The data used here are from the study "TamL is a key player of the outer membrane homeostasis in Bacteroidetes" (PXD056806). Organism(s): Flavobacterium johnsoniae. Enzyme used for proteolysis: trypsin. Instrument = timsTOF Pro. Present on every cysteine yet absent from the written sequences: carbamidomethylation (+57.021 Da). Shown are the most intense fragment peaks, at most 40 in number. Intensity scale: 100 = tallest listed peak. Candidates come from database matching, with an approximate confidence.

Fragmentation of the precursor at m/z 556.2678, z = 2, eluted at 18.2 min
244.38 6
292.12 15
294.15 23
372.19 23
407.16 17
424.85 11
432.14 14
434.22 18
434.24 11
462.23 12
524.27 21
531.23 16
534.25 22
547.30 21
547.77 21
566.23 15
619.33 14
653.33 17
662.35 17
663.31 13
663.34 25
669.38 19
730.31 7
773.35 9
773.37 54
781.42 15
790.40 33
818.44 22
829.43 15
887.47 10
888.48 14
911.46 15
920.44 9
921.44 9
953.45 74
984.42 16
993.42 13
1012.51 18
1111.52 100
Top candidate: TGYQDISAEK, 0.99
Modifications: none; Calculated monoisotopic mass: 1110.5193 Da; Error: +1.6 ppm; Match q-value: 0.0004; Protein match: SusC-like TonB-dependent receptor (Fjoh_2008, A5FIC5); Location: 222-231; Organism: Flavobacterium johnsoniae
Ion assignments:
| m/z | ion |
|---|---|
| 294.15 | a3 |
| 407.16 | int YQD |
| 434.22 | y4 |
| 547.30 | y5 |
| 662.35 | y6 |
| 773.37 | y7-NH3 |
| 790.40 | y7 |
| 953.45 | y8 |
| 1111.52 | precursor |